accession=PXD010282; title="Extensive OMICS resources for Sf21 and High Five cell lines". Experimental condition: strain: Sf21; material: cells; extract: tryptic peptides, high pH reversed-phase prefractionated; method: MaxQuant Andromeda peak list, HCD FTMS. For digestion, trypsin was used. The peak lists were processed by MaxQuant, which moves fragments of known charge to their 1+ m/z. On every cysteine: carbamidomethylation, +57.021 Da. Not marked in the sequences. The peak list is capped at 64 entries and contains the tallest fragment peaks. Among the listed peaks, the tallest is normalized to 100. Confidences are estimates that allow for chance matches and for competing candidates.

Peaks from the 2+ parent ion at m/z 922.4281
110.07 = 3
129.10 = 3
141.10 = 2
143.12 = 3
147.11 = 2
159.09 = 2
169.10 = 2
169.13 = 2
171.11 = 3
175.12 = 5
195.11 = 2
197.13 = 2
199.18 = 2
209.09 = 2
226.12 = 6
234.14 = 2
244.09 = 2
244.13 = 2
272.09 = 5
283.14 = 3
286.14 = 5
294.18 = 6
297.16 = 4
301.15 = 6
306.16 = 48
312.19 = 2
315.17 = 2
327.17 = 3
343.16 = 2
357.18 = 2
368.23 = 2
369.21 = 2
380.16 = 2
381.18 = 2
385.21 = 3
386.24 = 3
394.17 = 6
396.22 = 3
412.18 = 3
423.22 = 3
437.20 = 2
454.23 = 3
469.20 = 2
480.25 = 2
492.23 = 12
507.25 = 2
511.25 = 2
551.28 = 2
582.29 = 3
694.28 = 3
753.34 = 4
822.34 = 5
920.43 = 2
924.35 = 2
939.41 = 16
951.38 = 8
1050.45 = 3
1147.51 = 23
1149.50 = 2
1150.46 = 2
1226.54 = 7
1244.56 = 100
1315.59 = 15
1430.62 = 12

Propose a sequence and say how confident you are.
GSVGLDAPPVEQSDADMR (firm)

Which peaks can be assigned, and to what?
175.12 [y1], 306.16 [y2], 492.23 [y4], 694.28 [y6], 822.34 [y7], 951.38 [y8], 1050.45 [y9], 1147.51 [y10], 1244.56 [y11], 1315.59 [y12], 1430.62 [y13], 244.13 [b3], 301.15 [b4], 1226.54 [y11-H2O], 226.12 [b3-H2O], 283.14 [b4-H2O], 396.22 [b5-H2O], 511.25 [b6-H2O], 582.29 [b7-H2O], 141.10 [internal AP-CO], 143.12 [internal GL-CO], 169.10 [internal AP], 169.13 [internal PV-CO], 171.11 [internal GL], 195.11 [internal PP], 197.13 [internal PV], 286.14 [internal GLD], 294.18 [internal PPV], 357.18 [internal VEQ], 381.18 [internal DAPP], 385.21 [internal VGLD], 423.22 [internal PPVE], 454.23 [internal PVEQ], 551.28 [internal PPVEQ]

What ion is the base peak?
Assignment for m/z 1244.56: y11, i.e. the last 11 residues (PPVEQSDADMR), charge 1+.